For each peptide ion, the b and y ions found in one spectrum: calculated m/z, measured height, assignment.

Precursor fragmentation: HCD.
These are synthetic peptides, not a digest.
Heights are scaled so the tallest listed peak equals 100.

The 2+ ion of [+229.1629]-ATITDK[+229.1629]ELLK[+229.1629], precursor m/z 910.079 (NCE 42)
301.207 67 b1
376.276 100 y1
402.255 83 b2
489.360 41 y2
515.339 30 b3
544.876 19 y5 2+
602.444 28 y3
609.361 17 b7 2+
616.387 17 b4
665.903 8 b8 2+
731.414 56 b5
1217.714 21 b7
1304.819 10 y7
1330.798 13 b8

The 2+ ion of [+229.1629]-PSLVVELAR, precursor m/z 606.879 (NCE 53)
175.119 100 y1
246.156 10 y2
294.179 2 y5 2+
359.240 16 y3
414.255 36 b2
488.283 3 y4
527.339 50 b3
587.351 3 y5
626.407 36 b4
686.420 2 y6
725.476 9 b5
854.518 2 b6

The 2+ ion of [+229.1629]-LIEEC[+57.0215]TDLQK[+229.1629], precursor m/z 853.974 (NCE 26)
343.254 65 b1
376.276 46 y1
456.338 49 b2
504.334 25 y2
585.381 38 b3
617.418 100 y3
682.850 2 y9 2+
714.424 32 b4
732.445 13 y4
833.493 15 y5
874.454 13 b5
975.502 8 b6
993.524 30 y6
1090.529 78 b7
1122.566 26 y7
1203.613 14 b8
1251.609 39 y8
1331.671 20 b9
1364.693 39 y9

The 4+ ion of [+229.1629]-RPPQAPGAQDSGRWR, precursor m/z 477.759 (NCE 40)
175.119 26 y1
193.639 2 b1 2+
259.153 1 y3 2+
287.664 3 y4 2+
290.692 9 b3 2+
331.180 100 y5 2+
354.721 11 b4 2+
361.198 17 y2
377.188 5 y10 3+
386.271 8 b1
388.694 2 y6 2+
390.240 18 b5 2+
438.766 6 b6 2+
452.723 2 y7 2+
467.277 56 b7 2+
488.241 5 y8 2+
502.796 27 b8 2+
508.255 4 y14 3+
516.613 2 b13 3+
516.752 19 y9 2+
565.279 34 y10 2+
566.825 7 b9 2+
578.639 1 b14 3+
580.377 6 b3
600.797 9 y11 2+
624.338 23 b10 2+
661.353 6 y5
664.826 2 y12 2+
696.365 2 b12 2+
708.435 4 b4
713.353 4 y13 2+
761.879 4 y14 2+
776.380 3 y6
779.473 5 b5
904.438 1 y7
933.547 3 b7
1004.584 2 b8
1032.497 2 y9

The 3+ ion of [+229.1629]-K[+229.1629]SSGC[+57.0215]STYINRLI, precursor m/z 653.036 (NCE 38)
132.102 5 y1
245.186 8 y2
294.218 19 b1 2+
337.734 11 b2 2+
381.250 18 b3 2+
401.287 7 y3
409.760 16 b4 2+
489.776 28 b5 2+
490.282 16 y8 2+
515.330 18 y4
533.292 35 b6 2+
583.816 92 b7 2+
587.428 7 b1
628.414 21 y5
665.347 100 b8 2+
721.889 34 b9 2+
778.911 36 b10 2+
791.477 25 y6
979.557 17 y8
1139.588 5 y9
1196.609 9 y10
1283.641 7 y11
1370.673 13 y12

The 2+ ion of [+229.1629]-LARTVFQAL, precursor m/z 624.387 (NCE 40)
132.102 34 y1
203.139 20 y2
331.198 4 y3
336.224 18 b4 2+
343.254 23 b1
385.758 14 b5 2+
414.291 11 b2
459.292 31 b6 2+
478.266 2 y4
523.321 100 b7 2+
558.840 25 b8 2+
570.393 5 b3
671.440 3 b4
770.509 7 b5
834.483 3 y7
905.520 14 y8
917.577 13 b6
1045.636 6 b7
1116.673 1 b8

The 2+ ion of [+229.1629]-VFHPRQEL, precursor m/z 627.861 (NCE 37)
132.102 8 y1
329.239 82 b1
433.764 64 b5 2+
476.307 54 b2
497.793 15 b6 2+
545.304 10 y4
562.314 28 b7 2+
613.366 100 b3
642.357 62 y5
779.416 28 y6
926.484 62 y7

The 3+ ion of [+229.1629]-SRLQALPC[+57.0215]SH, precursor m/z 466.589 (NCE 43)
156.077 100 y1
237.155 2 b2 2+
243.109 7 y2
293.697 1 b3 2+
357.727 11 b4 2+
393.245 18 b5 2+
403.139 2 y3
449.787 20 b6 2+
473.303 2 b2
498.314 3 b7 2+
500.192 4 y4
578.329 4 b8 2+
586.387 5 b3
714.446 5 b4
785.483 9 b5
898.567 5 b6

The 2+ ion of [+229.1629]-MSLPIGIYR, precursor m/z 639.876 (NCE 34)
175.119 100 y1
361.211 50 b1
448.243 50 b2
561.327 100 b3
718.425 75 y6
771.464 25 b5
828.485 100 b6
918.541 75 y8
941.569 75 b7
1104.632 25 b8